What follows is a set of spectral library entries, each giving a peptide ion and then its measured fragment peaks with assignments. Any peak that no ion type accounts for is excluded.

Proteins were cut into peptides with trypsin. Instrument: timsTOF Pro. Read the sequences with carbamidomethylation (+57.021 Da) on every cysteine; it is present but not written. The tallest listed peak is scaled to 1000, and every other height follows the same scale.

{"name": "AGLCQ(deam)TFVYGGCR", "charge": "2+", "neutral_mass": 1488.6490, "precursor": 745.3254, "mz_array": [274.121,290.077,318.120,335.145,348.187,373.113,374.181,391.123,392.166,402.177,432.158,449.186,460.184,503.223,513.206,531.217,538.191,595.223,604.269,612.250,615.749,624.753,632.262,672.287,681.295,681.798,700.802,711.317,736.320,751.337,761.322,779.335,841.359,850.399,858.383,878.399,941.423,942.402,959.431,1041.467,1070.461,1088.470,1248.499], "intensity_array": [21,59,13,31,13,35,60,96,99,127,16,406,40,90,28,106,44,47,72,1000,104,187,128,40,45,53,18,646,104,60,114,135,12,43,596,109,28,39,623,35,55,334,170], "assignment": ["int(LC)","int(CQ(deam))","y2-17","y2","int(TFV)","int(CQ(deam)T-18)","a4","int(CQ(deam)T)","y3","b4","y4-17","y4","int(GLCQ(deam))","a5","b5-18","b5","int(CQ(deam)TF)","y5-17","a6","y5","y10-18^2+","y10^2+","b6","y11-18^2+","y11^2+","y11^2+ iso1","y12-18^2+","y6","parent-18^2+","a7","b7-18","b7","y7-17","a8","y7","b8","y8-18","y8-17","y8","b9","y9-18","y9","y10"]}
Estimated confidence: secure, 99%